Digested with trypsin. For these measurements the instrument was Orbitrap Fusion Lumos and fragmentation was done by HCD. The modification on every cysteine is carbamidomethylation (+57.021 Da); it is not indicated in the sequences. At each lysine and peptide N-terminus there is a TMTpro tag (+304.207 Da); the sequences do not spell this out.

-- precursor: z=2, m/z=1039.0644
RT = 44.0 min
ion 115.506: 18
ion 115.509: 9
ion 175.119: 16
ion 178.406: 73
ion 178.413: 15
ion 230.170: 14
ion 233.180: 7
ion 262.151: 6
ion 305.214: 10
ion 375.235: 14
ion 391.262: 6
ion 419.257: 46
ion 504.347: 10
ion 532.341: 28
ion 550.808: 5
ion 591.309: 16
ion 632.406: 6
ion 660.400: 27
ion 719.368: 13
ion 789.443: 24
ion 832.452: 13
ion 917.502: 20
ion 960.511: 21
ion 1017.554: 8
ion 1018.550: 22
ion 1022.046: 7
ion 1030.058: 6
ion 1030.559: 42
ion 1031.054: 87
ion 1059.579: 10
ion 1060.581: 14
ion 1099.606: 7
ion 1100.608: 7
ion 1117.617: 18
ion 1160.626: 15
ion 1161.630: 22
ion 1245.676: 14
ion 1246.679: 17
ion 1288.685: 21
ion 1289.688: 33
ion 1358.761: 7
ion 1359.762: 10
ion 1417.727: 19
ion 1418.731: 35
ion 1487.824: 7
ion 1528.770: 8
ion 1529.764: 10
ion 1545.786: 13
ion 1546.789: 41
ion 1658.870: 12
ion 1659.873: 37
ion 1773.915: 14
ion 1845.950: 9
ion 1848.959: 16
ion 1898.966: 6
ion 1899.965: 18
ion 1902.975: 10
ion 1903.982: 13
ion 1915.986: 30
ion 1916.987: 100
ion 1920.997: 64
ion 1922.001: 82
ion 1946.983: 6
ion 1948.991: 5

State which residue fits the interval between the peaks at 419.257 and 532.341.
The gap equals 113.084 and corresponds to leucine or isoleucine (L/I), which has a residue mass of 113.084.

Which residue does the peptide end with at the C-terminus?
That is arginine (R).

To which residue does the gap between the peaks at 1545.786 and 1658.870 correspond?
Observed difference: 113.084. Matching residue: leucine or isoleucine (L/I). Residue mass: 113.084.

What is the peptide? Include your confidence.
NLQEQTVQLQSELSR
Confidence: firm, 99%

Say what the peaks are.
175.119 (y1+), 262.151 (y2+), 305.214 (whole tag), 375.235 (y3+), 391.262 (a1+), 419.257 (b1+), 504.347 (a2+), 532.341 (b2+), 591.309 (y5+), 632.406 (a3+), 660.400 (b3+), 719.368 (y6+), 789.443 (b4+), 832.452 (y7+), 917.502 (b5+), 960.511 (y8+), 1018.550 (b6+), 1030.058 (precursor-H2O++), 1030.559 (precursor-NH3++), 1031.054 (precursor-NH3++ M+1), 1059.579 (y9+), 1099.606 (b7-H2O+), 1100.608 (b7-H2O+ M+1), 1117.617 (b7+), 1160.626 (y10+), 1161.630 (y10+ M+1), 1245.676 (b8+), 1246.679 (b8+ M+1), 1288.685 (y11+), 1358.761 (b9+), 1359.762 (b9+ M+1), 1417.727 (y12+), 1528.770 (y13-NH3+), 1529.764 (y13-NH3+ M+1), 1545.786 (y13+), 1658.870 (y14+)